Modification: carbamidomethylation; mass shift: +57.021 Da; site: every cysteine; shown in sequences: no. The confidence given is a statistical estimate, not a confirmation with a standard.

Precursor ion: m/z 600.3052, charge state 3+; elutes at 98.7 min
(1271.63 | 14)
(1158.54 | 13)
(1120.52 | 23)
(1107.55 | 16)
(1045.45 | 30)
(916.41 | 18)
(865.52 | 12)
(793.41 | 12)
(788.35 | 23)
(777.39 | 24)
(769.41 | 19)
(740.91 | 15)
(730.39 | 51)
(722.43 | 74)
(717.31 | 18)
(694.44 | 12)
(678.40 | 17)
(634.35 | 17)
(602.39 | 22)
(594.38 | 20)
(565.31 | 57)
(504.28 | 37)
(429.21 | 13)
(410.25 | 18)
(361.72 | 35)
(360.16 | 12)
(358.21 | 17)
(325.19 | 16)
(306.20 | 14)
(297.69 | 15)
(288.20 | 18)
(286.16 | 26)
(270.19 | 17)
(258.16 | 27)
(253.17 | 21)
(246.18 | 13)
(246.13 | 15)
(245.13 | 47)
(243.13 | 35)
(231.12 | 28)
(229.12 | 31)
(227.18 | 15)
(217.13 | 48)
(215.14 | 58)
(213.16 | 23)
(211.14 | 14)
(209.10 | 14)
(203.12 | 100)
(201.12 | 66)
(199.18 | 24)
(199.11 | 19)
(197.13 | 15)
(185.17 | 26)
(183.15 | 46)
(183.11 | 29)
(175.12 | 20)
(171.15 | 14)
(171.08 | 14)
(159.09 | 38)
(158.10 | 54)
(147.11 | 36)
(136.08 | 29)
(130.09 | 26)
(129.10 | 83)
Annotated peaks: 147.11 (y1), 717.31 (y6), 788.35 (y7), 916.41 (y8), 1045.45 (y9), 1158.54 (y10), 1271.63 (y11), 243.13 (b2), 429.21 (b3), 129.10 (y1-18), 130.09 (y1-17), 201.12 (y2-17), 215.14 (a2), 159.09 (immonium W)
Putative peptide: IEWVLIEQACAMHAK - 0.99
Mods: only the fixed ones; Chemical formula: C80H127N21O22S2; Intensity explained: 27%; Bonds covered: 9 of 14; Precursor neutral mass: 1797.894 Da; Residues whose order the peaks leave open: I1-E2, C10-A14

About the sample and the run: This sample is of Nematostella vectensis origin. The proteins underwent trypsin digestion. Instrument and fragmentation method: Q Exactive, HCD.